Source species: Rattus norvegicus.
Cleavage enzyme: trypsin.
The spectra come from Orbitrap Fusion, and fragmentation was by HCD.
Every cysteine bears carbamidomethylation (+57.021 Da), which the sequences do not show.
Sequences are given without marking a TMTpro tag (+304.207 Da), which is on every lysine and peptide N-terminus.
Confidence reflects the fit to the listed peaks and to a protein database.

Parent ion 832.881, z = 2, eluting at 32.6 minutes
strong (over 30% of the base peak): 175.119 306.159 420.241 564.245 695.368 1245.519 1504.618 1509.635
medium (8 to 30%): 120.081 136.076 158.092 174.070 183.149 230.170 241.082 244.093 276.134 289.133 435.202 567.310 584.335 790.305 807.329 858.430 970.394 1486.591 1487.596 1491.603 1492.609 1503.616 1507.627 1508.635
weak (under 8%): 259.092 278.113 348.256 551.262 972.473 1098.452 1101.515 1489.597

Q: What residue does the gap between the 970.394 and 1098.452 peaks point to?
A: Peak-to-peak difference 128.058; matches glutamine (Q), residue mass 128.059.

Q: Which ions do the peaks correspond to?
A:
y1 +R	175.119
y2 +M	306.159
y3 +E	435.202
y4 +E	564.245
y6 +NE	807.329
y7 +Y	970.394
y8 +Q	1098.452
y9 +F	1245.519
b1 +D	420.241
b2 +F	567.310
b3 +Q	695.368
b4 +Y	858.430
b5 +N	972.473
b6 +E	1101.515
y1-NH3	158.092
y2-NH3	289.133
y6-NH3	790.305
EE-H2O internal	241.082
NE internal	244.093
EE internal	259.092
FQ internal	276.134
YN internal	278.113
imm(F)	120.081
imm(Y)	136.076

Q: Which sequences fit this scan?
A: DFQYNEEEMR, high

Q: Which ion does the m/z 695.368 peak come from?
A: m/z 695.368 is b3: the first 3 residues (DFQ), charge 1+.

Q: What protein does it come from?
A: V-type proton ATPase subunit C 1 (Atp6v1c1, Q5FVI6), residues 250 to 259; number of other genes with the same peptide: 1.